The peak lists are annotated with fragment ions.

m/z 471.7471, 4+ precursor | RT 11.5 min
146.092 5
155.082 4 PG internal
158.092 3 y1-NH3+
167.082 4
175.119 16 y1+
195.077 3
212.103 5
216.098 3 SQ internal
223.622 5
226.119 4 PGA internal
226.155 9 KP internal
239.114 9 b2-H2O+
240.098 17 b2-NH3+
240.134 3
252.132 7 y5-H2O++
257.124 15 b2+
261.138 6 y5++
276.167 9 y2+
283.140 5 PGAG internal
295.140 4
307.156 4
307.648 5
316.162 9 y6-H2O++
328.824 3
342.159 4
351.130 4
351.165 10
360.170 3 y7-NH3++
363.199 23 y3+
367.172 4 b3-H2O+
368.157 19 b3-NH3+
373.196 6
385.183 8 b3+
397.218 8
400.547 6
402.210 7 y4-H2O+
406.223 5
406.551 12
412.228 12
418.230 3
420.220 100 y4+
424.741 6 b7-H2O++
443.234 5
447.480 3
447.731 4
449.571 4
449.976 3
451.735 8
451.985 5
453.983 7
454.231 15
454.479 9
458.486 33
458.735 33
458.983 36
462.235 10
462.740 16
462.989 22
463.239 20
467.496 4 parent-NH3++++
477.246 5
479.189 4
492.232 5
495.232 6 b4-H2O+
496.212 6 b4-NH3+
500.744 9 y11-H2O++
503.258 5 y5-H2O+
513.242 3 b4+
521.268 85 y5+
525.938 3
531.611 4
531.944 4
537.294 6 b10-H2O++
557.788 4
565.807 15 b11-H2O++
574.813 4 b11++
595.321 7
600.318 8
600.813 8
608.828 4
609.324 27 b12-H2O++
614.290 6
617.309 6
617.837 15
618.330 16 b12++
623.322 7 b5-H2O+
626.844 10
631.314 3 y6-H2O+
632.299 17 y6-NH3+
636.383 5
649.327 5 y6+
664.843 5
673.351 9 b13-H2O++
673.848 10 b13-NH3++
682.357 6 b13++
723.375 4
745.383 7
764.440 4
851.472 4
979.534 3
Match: QQQQKPKPGAGSQTGSTR [0.99]
Elemental formula: C76H130N28O28
Precursor mass error: -0.9 ppm
Explained intensity: 53%
Backbone bonds with an ion: 10 of 17
Order not fixed by the main ion series: K5-G11

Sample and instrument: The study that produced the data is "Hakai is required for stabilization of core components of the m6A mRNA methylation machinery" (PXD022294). Taxonomy: Drosophila melanogaster. Experimental condition: strain: S2R+; material: cells; genotype: control knockdown (lacZ dsRNA). Enzyme: trypsin. Note that the data were acquired on Q Exactive Plus with HCD fragmentation.